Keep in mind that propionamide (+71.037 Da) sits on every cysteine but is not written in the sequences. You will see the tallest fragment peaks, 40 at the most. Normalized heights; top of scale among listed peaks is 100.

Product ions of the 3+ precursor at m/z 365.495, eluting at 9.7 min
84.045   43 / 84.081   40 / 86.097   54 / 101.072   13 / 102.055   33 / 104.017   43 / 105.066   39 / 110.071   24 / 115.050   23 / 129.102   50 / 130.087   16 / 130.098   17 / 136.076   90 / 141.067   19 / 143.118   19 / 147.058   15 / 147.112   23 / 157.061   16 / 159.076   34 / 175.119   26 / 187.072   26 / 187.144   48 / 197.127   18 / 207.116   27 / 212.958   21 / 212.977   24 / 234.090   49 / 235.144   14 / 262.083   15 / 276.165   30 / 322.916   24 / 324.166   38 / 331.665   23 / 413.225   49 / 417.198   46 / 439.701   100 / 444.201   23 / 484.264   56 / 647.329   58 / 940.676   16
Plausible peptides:
1. SCGEYAHTR [high]
Mods: only the fixed ones
Elemental formula: C44H67N15O16S
Calculated monoisotopic mass: 1093.4611 Da
Observed mass: 1093.463 Da
Stretches of unproven order: S1-C2, G3-E4
Peak labels:
84.045 → E-H2O immonium
102.055 → E immonium
110.071 → H immonium
136.076 → Y immonium
175.119 → y1
207.116 → y3²⁺
234.090 → a2
262.083 → b2
276.165 → y2
324.166 → y5²⁺
413.225 → y3
417.198 → y7²⁺
484.264 → y4
647.329 → y5

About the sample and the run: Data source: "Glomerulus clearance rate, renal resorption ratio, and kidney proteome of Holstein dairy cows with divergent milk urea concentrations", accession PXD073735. The sample under study is from Bos taurus. Experimental condition: strain: German Holstein; material: kidney cortex and medulla; medium: total mixed ration, 15% crude protein. The digesting enzyme was trypsin. For these measurements the instrument was Q Exactive HF.